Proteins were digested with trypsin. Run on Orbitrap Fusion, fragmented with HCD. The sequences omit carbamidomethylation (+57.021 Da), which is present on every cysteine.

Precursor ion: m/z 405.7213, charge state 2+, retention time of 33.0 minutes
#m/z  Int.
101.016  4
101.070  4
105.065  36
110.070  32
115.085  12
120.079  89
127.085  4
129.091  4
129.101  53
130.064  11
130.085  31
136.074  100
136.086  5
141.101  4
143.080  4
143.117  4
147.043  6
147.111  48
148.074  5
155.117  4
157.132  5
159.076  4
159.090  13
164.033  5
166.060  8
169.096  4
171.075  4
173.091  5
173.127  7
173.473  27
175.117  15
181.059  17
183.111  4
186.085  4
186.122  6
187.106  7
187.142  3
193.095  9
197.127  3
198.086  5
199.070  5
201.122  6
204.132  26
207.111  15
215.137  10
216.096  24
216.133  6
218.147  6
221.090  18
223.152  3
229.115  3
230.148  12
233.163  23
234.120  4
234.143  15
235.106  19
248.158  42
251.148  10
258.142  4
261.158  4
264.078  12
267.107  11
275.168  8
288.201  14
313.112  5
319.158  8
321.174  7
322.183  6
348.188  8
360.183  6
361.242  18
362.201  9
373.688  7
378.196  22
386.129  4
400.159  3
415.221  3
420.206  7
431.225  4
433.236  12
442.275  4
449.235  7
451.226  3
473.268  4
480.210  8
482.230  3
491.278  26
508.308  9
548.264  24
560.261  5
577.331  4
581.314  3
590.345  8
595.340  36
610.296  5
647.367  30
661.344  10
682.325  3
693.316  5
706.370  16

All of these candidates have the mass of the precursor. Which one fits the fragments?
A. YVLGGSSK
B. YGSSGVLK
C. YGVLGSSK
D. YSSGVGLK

YGVLGSSK, listed as C. Matched b and y ions per candidate: 6 for A, 4 for B, 9 for C and 2 for D.

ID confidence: 99%
Peak identities: immonium Y = 136.074, y1-H2O = 129.101, y1 = 147.111, y1-NH3 = 130.085, y7 = 647.367, y5 = 491.278, y4 = 378.196, b2 = 221.090, y2 = 234.143, b4 = 433.236, a2 = 193.095, y6 = 590.345, y3 = 321.174, y4-H2O = 360.183, y2-H2O = 216.133, y5-H2O = 473.268, internal LGS = 258.142